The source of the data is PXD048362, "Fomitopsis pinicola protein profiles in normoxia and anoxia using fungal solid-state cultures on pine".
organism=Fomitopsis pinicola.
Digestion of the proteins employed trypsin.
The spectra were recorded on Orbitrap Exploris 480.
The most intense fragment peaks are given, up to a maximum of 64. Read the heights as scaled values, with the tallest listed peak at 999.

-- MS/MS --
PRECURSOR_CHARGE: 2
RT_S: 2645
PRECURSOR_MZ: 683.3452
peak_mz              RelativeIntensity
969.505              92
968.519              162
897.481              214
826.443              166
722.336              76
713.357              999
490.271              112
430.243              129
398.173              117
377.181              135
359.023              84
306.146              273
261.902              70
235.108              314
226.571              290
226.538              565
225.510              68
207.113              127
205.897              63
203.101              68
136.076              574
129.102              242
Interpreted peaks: {"713.357": "y7", "826.443": "y8 +I", "897.481": "y9 +A", "968.519": "y10 +A", "235.108": "b2 +YA", "398.173": "b3 +Y", "207.113": "a2", "306.146": "int AYA", "377.181": "int AYAA", "136.076": "immonium Y"}
First choice: YAYAAIPAEGSPR (50%); else YAYAAIPADGTPR (40%)
Different peptides fit this precursor.
Precursor neutral mass: 1364.676 Da